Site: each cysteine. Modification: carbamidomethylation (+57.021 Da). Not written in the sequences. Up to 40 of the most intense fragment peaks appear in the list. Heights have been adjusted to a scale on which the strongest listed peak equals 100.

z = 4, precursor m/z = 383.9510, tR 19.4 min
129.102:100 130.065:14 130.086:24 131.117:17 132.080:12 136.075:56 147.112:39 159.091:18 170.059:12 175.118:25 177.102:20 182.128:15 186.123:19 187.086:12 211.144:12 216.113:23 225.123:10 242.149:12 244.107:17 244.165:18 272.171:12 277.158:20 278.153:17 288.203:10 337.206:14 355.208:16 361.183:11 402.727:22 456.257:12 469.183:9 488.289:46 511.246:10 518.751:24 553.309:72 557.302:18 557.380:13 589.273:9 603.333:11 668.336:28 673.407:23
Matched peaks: {"y1-H2O": 129.10, "y1-NH3": 130.09, "y1": 147.11, "b4 2+": 244.11, "y2": 278.15, "y6 2+": 337.21, "y7 2+": 402.73, "y4": 488.29, "y6": 673.41}
ID: NDEKELMGKPLMK (99%)
PTMs: none; Theoretical neutral mass: 1531.7738 Da; Precursor mass error: +0.7 ppm; Bond coverage: 6 of 12; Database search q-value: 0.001; Source protein: Elongation factor 2 (LOS1, Q9ASR1); Location: 307-319

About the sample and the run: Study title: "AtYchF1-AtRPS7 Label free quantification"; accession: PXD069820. Derived from Arabidopsis thaliana. For digestion, trypsin was used. Acquisition details: instrument Orbitrap Fusion Lumos, fragmentation HCD.